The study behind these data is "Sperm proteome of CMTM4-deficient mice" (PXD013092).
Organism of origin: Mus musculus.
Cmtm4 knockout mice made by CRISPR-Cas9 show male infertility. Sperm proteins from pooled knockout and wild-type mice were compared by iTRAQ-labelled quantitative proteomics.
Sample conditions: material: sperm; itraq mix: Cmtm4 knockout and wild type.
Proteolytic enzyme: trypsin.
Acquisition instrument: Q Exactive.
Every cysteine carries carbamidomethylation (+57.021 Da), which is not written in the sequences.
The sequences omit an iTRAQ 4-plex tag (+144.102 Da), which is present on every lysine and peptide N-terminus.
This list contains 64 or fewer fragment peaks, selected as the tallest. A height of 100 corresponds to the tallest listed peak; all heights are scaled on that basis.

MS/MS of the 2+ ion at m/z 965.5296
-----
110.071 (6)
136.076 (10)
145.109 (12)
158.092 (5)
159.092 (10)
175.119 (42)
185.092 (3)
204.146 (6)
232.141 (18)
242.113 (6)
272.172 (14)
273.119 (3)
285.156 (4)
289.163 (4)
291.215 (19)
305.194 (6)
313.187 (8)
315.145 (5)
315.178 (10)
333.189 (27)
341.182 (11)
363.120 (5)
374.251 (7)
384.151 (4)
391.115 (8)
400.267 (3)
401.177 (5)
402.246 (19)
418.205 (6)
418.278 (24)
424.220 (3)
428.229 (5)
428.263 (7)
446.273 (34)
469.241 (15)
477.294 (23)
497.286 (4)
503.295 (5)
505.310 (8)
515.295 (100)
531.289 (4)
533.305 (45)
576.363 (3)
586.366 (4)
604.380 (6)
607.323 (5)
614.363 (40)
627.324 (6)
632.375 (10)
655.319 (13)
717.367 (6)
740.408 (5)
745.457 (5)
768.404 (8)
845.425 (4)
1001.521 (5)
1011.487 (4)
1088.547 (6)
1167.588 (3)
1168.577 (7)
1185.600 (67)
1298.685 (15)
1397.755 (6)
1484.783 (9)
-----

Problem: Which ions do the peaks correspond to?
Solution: 145.109 is cleaved tag | 158.092 is y(1)-NH3 | 159.092 is imm(W) | 175.119 is y(1) | 185.092 is PS internal | 204.146 is a(1) | 232.141 is b(1) | 242.113 is PSG internal | 273.119 is y(2)-NH3 | 285.156 is GVQ internal | 305.194 is a(2) | 315.145 is QW internal | 315.178 is b(2)-H2O | 333.189 is b(2) | 341.182 is PSGV internal | 401.177 is y(3)-NH3 | 418.205 is y(3) | 418.278 is a(3) | 428.229 is QWI internal | 428.263 is b(3)-H2O | 446.273 is b(3) | 469.241 is PSGVQ internal | 505.310 is a(4) | 515.295 is b(4)-H2O | 531.289 is y(4) | 533.305 is b(4) | 604.380 is a(5) | 614.363 is b(5)-H2O | 632.375 is b(5) | 655.319 is PSGVQW internal | 717.367 is y(5) | 745.457 is b(6) | 845.425 is y(6) | 1001.521 is y(8) | 1088.547 is y(9) | 1167.588 is y(10)-H2O | 1168.577 is y(10)-NH3 | 1185.600 is y(10) | 1298.685 is y(11) | 1397.755 is y(12) | 1484.783 is y(13)

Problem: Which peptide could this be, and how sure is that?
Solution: STLSVIPSGVQWIQDR
Estimated confidence: high

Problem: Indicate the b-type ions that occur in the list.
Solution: b1, b2, b3, b4, b5 and b6.

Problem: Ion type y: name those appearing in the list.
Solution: y1, y3, y4, y5, y6, y8, y9, y10, y11, y12 and y13.

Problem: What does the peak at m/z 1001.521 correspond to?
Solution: That peak, m/z 1001.521, is y(8): the last 8 residues (GVQWIQDR), charge 1+.

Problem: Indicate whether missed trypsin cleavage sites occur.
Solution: Missed cleavages: none.